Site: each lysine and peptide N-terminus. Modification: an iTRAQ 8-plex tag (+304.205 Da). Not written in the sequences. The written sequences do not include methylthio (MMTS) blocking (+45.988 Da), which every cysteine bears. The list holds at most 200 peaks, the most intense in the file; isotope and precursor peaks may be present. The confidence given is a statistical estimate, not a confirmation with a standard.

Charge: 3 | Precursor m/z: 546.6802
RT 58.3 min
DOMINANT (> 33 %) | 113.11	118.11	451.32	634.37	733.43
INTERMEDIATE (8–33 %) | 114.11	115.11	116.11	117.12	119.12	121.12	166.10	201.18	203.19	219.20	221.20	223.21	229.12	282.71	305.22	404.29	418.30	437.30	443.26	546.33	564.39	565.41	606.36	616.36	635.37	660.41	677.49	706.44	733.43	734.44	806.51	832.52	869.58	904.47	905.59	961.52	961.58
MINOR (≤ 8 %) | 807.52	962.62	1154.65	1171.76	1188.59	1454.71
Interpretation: ISEVVELLK
P(correct): 99%
Modified residues: only the fixed ones
Calculated mass: 1637.0225 Da
Bond coverage: 7 of 8
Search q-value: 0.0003
Observed mass: 1637.019 Da
Residues the ladder does not order: S2-E3
Ions assigned:
- 113.11: tag reporter
- 114.11: tag reporter
- 115.11: tag reporter
- 116.11: tag reporter
- 117.12: tag reporter
- 118.11: tag reporter
- 119.12: tag reporter
- 121.12: tag reporter
- 282.71: y2²⁺
- 418.30: b1
- 451.32: y1
- 564.39: y2
- 616.36: b3-H2O
- 634.37: b3
- 635.37: b3 M+1
- 677.49: y3
- 733.43: b4
- 806.51: y4
- 832.52: b5
- 905.59: y5

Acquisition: Species sampled: Homo sapiens. Sample details: strain: Calu-3; material: cells. The peptides come from proteins digested with trypsin. Instrument of acquisition: TripleTOF 5600.